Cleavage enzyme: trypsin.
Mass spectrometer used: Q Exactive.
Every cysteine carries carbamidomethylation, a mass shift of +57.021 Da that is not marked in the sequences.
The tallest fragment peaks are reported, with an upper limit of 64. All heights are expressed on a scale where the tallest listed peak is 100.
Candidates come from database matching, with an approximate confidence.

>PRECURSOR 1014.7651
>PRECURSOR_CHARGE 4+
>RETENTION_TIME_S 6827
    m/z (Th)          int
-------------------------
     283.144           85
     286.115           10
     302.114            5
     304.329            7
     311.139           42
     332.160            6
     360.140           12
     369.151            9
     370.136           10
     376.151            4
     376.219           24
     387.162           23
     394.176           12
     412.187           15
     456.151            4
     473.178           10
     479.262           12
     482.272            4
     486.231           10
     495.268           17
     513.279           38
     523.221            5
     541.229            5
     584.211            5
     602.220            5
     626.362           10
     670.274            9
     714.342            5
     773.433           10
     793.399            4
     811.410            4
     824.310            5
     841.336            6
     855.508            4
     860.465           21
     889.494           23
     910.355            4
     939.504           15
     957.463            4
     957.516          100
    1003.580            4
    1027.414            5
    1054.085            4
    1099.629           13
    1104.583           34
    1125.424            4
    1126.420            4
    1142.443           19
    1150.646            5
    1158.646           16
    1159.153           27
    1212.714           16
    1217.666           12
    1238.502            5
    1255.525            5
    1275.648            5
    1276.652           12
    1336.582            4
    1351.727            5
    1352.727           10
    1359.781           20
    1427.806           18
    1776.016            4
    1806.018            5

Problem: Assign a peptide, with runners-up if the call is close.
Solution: FYTEEGNWDLVGNNTPIFFIRDPILFPSFIHTQK
Probability correct: 99%

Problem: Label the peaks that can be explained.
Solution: a2 283.144, int. GNN 286.115, int. WD 302.114, b2 311.139, int. FPS 332.160, int. TEE 360.140, y3 376.219, int. GNNT 387.162, b3-H2O 394.176, b3 412.187, int. GNWD 473.178, y8^2 479.262, int. IRDP 482.272, y4-H2O 495.268, y4 513.279, b4-H2O 523.221, b4 541.229, y5 626.362, b5 670.274, y6 773.433, b7-NH3 824.310, b7 841.336, y7 860.465, y8-H2O 939.504, y8 957.516, b8 1027.414, y9 1104.583, b9-NH3 1125.424, b9-NH3 13C 1126.420, b9 1142.443, y19^2 1158.646, y19^2 13C 1159.153, y10 1217.666, b10-NH3 1238.502, b10 1255.525, b11-H2O 1336.582, y23^2 1351.727, y12 1427.806

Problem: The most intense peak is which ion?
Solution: Peak m/z 957.516 -> y8: the last 8 residues (PSFIHTQK), charge 1+.

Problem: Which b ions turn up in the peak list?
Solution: b2, b3, b4, b5, b7, b8, b9 and b10.